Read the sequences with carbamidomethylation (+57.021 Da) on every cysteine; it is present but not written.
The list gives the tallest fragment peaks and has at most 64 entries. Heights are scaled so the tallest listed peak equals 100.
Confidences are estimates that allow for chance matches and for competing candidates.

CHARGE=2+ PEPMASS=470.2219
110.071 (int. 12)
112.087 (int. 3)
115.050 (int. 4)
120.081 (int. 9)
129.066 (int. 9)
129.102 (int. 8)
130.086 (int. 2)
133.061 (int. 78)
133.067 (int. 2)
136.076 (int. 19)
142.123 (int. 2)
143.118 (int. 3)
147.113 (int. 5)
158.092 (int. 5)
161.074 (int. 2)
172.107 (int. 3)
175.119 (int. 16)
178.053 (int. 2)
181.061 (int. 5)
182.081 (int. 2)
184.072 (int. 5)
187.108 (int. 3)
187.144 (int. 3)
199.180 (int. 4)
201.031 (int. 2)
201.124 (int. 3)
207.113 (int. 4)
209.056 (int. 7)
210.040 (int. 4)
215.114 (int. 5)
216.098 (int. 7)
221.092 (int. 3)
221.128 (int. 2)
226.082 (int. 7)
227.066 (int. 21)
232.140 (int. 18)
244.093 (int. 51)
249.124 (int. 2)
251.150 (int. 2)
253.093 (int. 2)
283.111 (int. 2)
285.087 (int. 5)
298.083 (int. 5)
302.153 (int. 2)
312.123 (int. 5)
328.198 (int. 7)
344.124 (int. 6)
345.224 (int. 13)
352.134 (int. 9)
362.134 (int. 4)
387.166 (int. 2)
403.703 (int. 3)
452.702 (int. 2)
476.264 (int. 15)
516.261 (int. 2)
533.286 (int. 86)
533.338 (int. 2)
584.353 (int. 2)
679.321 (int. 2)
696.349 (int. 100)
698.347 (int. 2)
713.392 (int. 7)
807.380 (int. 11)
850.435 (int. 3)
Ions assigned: 175.119 y(1), 232.140 y(2), 345.224 y(3), 476.264 y(4), 533.286 y(5), 696.349 y(6), 244.093 b(2), 158.092 y(1)-NH3, 215.114 y(2)-NH3, 328.198 y(3)-NH3, 516.261 y(5)-NH3, 679.321 y(6)-NH3, 807.380 y(7)-NH3, 226.082 b(2)-H2O, 227.066 b(2)-NH3, 216.098 a(2), 221.092 YG internal, 302.153 GMI internal, 352.134 YGM internal, 112.087 R-NH3 immonium, 136.076 Y immonium
Leading candidate: DQYGMIGR [0.99]
Mods: none; Calculated monoisotopic mass: 938.4280 Da; Mass error: +1.3 ppm; Explained intensity: 62%; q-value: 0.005

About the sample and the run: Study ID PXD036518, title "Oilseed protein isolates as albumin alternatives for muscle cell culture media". Alkaline extraction (pH 12.5), acid precipitation (pH 4.5), resolubilization at pH 7.2, 3 kDa ultrafiltration; DTT/IAA, S-trap trypsin digestion; nanoLC C18 100-min gradient, Orbitrap Exploris 480 DDA. Sample details: organism: Brassica napus; material: rapeseed protein isolate; extract: alkaline extraction, acid precipitation, soluble at pH 7.2, ultrafiltration 3 kDa. The digestion used trypsin. MS/MS on Orbitrap Exploris 480, fragmentation by HCD.